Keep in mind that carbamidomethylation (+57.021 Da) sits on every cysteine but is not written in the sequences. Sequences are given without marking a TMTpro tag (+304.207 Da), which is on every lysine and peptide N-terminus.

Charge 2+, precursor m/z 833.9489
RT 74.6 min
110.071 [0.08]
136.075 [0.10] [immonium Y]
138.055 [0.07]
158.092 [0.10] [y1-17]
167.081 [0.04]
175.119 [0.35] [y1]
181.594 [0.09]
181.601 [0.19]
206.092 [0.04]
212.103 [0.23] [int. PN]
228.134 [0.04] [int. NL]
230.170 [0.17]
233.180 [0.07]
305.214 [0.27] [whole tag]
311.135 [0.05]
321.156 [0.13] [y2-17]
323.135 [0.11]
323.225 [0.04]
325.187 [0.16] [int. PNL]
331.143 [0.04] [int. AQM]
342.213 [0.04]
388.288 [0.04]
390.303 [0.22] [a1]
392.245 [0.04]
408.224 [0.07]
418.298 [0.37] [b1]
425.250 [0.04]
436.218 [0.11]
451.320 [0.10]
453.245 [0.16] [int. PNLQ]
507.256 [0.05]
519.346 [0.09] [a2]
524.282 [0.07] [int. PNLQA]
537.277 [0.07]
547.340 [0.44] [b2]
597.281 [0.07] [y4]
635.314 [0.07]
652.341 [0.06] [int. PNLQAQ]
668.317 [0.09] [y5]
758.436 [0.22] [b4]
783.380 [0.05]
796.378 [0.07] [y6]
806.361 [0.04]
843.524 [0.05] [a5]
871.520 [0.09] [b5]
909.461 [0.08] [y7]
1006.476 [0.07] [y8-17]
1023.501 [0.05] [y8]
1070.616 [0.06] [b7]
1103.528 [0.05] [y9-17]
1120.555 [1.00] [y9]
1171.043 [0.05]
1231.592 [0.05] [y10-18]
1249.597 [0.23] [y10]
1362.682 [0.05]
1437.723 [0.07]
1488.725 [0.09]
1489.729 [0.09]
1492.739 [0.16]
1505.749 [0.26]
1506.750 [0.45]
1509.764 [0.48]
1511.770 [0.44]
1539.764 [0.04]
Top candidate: LEPNLQAQMYR, very strong, 99%
Modified residues: only the fixed ones
Precursor mass error: -0.0 ppm
Share of listed intensity explained: 57%
Backbone bonds with an ion: 8 of 10
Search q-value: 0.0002
Organism: Mus musculus
Measured neutral mass: 1665.883 Da

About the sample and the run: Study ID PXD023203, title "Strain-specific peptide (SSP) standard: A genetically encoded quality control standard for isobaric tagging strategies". Taxon: Mus musculus. Digested with trypsin. For these measurements the instrument was Orbitrap Eclipse and fragmentation was done by HCD.